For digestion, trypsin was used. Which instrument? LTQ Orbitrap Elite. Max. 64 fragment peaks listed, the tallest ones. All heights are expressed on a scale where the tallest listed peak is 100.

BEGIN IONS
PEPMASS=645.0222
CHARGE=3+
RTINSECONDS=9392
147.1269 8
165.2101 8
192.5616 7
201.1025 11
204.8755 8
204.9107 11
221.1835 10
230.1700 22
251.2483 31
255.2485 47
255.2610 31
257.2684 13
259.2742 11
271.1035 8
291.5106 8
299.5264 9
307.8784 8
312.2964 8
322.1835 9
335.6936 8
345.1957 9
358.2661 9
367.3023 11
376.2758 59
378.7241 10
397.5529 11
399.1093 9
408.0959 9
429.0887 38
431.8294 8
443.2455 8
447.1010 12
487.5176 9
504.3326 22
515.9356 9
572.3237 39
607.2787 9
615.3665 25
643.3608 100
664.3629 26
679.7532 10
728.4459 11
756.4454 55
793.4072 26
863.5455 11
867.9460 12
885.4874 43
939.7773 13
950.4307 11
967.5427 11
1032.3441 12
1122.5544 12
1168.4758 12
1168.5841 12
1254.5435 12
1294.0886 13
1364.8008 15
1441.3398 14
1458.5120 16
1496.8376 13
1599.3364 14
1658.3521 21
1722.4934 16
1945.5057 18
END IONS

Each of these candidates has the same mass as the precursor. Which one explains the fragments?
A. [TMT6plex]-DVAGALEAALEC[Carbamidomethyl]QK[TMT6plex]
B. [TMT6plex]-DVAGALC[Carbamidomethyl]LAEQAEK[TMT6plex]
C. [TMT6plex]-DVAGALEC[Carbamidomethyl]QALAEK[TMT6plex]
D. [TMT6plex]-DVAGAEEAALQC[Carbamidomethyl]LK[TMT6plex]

Answer: A ([TMT6plex]-DVAGALEAALEC[Carbamidomethyl]QK[TMT6plex]). b and y ions matched in the spectrum: 9 for A, 5 for B, 6 for C and 4 for D.

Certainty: very high, 99%
Fragment matches: cleaved tag (230.1700), b_1 (345.1957), y_1-18 (358.2661), y_1 (376.2758), y_2 (504.3326), b_4 (572.3237), a_5 (615.3665), b_5 (643.3608), y_3 (664.3629), a_6 (728.4459), b_6 (756.4454), y_4 (793.4072), b_7 (885.4874)